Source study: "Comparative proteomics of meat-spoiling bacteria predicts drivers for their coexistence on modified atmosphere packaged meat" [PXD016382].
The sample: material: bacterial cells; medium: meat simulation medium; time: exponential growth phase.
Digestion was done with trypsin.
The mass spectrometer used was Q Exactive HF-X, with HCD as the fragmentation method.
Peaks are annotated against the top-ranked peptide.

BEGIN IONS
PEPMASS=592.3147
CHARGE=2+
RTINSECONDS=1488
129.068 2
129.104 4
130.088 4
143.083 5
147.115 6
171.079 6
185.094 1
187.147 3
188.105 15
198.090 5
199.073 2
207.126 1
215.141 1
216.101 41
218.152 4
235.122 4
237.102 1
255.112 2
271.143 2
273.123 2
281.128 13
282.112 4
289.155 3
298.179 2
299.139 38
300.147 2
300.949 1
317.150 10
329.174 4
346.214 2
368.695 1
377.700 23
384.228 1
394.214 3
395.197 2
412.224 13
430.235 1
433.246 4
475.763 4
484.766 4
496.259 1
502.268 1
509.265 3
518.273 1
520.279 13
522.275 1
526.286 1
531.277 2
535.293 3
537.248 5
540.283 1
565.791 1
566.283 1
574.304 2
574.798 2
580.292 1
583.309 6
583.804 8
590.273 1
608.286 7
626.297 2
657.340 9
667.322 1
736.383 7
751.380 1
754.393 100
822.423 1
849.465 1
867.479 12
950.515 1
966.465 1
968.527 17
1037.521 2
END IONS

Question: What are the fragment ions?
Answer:
y1 +K 147.12
y2 +A 218.15
y4 +GA 346.21
y5 +S 433.25
y6 +S 520.28
y7 +H 657.34
y7++ 329.17
y8 +P 754.39
y8++ 377.70
y9 +L 867.48
y10 +T 968.53
y10++ 484.77
y11++ +T 535.29
b2 +NT 216.10
b3 +T 317.15
b4 +L 430.24
b7 +PHS 751.38
b11 1037.52
y1-H2O 129.10
y1-NH3 130.09
y6-H2O 502.27
y8-H2O 736.38
y8-H2O++ 368.70
y9-H2O 849.47
y10-H2O 950.52
y10-H2O++ 475.76
y11-H2O++ 526.29
b2-H2O 198.09
b2-NH3 199.07
b3-H2O 299.14
b4-H2O 412.22
a2 188.11
a3 289.16
prec-H2O++ 583.31
prec-NH3++ 583.80
int GA 129.07
int AA 143.08
int TL-CO 187.15
int PH-CO 207.13
int TL 215.14
int PH 235.12
int PHSSGA 537.25

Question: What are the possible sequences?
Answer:
1) NTTLPHSSGAAK [99%]